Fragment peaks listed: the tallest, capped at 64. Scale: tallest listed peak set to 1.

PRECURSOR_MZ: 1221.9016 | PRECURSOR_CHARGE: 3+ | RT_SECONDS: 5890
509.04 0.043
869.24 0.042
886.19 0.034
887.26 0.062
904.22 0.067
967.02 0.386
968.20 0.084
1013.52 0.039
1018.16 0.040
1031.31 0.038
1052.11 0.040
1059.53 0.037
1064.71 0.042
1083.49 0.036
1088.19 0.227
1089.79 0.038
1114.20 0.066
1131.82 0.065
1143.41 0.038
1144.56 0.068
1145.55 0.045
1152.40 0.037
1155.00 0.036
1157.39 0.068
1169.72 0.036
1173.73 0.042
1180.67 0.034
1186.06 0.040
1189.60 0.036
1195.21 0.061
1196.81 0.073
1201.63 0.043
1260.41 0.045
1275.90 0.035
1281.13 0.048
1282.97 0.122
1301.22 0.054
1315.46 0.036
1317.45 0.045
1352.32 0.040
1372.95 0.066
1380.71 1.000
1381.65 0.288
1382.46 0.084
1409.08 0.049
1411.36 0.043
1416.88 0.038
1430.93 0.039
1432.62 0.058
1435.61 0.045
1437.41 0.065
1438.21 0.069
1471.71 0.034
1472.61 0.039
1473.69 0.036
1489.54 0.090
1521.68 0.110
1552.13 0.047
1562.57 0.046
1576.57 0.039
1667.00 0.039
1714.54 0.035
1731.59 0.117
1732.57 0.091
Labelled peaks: 509.04 is y4, 1189.60 is y9, 1317.45 is y10 +Q, 1562.57 is y12 +MN, 967.02 is y15++ +PLC[Carbamidomethyl], 1059.53 is y17++ +GQ, 1088.19 is y18++ +G, 1144.56 is y19++ +L, 1282.97 is y21++ +EF, 1380.71 is y23++ +PV, 1552.13 is y26++ +ETL, 904.22 is b8, 1489.54 is b13, 1731.59 is b16 +GGQ, 1521.68 is b26++, 886.19 is b8-H2O, 887.26 is b8-NH3, 1472.61 is b13-NH3, 1473.69 is b13-NH3 isotope, 1732.57 is b16 isotope
Candidate: SMIDNETLPVEFLGGQPLC[Carbamidomethyl]MNQYYQILSSC[Carbamidomethyl]R (strong)
Precursor mass error: -1.3 ppm
Intensity explained: 54%
Backbone bonds with an ion: 12 of 30

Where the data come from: The protein sample was treated with trypsin for digestion. Fragmented using CID. Low-resolution MS/MS; allow 0.5 m/z on fragment masses.